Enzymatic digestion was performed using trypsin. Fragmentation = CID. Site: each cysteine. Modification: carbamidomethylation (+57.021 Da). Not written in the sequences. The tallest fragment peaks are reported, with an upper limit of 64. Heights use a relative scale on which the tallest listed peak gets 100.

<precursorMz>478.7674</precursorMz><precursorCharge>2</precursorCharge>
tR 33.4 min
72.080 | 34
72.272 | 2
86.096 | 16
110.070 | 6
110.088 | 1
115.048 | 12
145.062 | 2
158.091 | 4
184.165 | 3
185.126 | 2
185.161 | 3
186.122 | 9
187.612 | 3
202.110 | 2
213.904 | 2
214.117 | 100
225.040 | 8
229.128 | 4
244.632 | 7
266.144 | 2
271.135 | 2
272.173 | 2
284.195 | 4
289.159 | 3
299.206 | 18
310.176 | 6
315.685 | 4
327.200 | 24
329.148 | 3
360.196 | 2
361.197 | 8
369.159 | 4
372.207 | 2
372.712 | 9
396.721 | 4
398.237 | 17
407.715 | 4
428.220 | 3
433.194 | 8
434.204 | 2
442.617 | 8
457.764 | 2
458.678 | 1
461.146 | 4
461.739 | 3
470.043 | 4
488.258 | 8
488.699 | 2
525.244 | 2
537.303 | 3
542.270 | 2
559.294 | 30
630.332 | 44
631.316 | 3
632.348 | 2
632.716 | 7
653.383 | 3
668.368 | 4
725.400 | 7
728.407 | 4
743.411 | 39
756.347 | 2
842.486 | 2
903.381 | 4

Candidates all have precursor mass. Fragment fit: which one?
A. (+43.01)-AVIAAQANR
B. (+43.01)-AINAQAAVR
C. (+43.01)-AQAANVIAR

The answer is A.

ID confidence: 0.85
Interpreted peaks: 214.12 b(2), 630.33 y(6), 743.41 y(7), 72.08 Imm-V, 559.29 y(5), 327.20 b(3), 299.21 a(3), 398.24 b(4), 86.10 Imm-L/I, 115.05 b(1), 186.12 a(2), 488.26 y(4), 244.63 y(4) 2+, 284.20 int VIA, 668.37 b(7), 158.09 y(1)-NH3, 289.16 y(2), 372.21 y(7) 2+, 185.13 int IA, 360.20 y(3), 842.49 y(8), 542.27 y(5)-NH3